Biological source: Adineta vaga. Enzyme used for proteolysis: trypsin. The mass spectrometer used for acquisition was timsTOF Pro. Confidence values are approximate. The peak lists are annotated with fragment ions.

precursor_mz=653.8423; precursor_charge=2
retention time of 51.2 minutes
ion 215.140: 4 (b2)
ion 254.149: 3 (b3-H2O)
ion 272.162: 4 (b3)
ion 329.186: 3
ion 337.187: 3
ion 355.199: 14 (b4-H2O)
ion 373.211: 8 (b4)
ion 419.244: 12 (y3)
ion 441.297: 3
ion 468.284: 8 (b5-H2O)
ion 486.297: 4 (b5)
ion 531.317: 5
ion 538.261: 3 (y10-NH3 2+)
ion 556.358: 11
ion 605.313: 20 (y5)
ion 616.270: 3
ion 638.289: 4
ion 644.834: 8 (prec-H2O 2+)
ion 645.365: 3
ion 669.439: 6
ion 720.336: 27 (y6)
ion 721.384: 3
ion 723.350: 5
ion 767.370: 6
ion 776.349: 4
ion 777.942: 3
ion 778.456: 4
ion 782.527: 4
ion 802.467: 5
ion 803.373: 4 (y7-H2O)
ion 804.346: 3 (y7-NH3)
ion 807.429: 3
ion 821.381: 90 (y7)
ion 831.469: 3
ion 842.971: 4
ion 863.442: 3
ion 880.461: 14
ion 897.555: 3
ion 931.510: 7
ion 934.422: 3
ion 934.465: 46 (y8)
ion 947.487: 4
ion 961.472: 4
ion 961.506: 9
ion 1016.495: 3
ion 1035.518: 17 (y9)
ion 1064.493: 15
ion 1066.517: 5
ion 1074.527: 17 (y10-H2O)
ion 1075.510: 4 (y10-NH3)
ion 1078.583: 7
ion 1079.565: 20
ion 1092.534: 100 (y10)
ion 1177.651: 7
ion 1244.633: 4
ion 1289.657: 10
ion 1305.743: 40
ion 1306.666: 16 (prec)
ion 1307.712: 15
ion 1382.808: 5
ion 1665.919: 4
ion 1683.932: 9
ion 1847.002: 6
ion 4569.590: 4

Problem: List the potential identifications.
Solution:
* TLGTITDADMIR 99%

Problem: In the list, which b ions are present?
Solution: b2, b3, b4 and b5.

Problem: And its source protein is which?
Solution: tRNA-dihydrouridine(47) synthase [NAD(P)(+)] (EDS130_LOCUS12646, A0A814DKJ9, Adineta ricciae), residues 311 to 322.

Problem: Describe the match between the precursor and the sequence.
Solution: The calculated m/z comes out at 653.8372, for an error of +7.8 ppm.

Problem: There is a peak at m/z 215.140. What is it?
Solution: m/z 215.140 is due to b2, that is, the first 2 residues (TL), charge 1+.